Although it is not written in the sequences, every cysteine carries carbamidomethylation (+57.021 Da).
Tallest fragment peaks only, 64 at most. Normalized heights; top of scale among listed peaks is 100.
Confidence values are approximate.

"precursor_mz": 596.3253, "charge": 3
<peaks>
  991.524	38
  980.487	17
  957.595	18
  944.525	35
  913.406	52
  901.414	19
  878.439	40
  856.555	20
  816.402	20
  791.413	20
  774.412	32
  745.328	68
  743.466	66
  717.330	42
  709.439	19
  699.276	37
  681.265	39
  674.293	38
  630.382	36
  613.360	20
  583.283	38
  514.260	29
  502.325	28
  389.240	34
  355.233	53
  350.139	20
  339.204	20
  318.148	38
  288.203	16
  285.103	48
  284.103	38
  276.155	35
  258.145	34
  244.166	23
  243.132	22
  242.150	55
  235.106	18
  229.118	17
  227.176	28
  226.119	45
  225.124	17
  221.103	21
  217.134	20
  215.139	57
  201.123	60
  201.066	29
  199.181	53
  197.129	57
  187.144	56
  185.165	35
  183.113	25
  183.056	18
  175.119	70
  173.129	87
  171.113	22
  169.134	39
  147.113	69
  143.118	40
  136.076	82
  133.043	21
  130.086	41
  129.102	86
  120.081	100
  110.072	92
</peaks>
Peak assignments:
| m/z | ion |
|---|---|
| 147.11 | y1 +K |
| 276.16 | y2 +E |
| 389.24 | y3 +L |
| 502.33 | y4 +I |
| 630.38 | y5 +Q |
| 743.47 | y6 +I |
| 856.56 | y7 +L |
| 957.60 | y8 +T |
| 285.10 | b2 +M[Oxidation]H |
| 129.10 | y1-H2O |
| 130.09 | y1-NH3 |
| 258.15 | y2-H2O |
| 613.36 | y5-NH3 |
| 221.10 | b2-CH4SO |
| 699.28 | b6-H2O |
| 350.14 | b6-H2O 2+ |
| 913.41 | b8-H2O |
| 355.23 | int(LIQ) |
| 110.07 | imm H |
Candidate: M[Oxidation]HTETTLTLIQILEK
Certainty: 99%
Modifications: oxidation on M1
Formula: C78H135N19O26S
Calculated mass: 1785.9546 Da
Share of listed intensity explained: 32%
Bond coverage: 9 of 14

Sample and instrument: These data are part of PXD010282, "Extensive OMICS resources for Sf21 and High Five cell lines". The study covers Spodoptera frugiperda and Trichoplusia ni. Sample conditions: strain: Sf21; material: cells; extract: tryptic peptides, high pH reversed-phase prefractionated; method: MaxQuant Andromeda peak list, HCD FTMS. Protease used: trypsin. Fragments with a clear isotope pattern were recalculated as singly charged ions.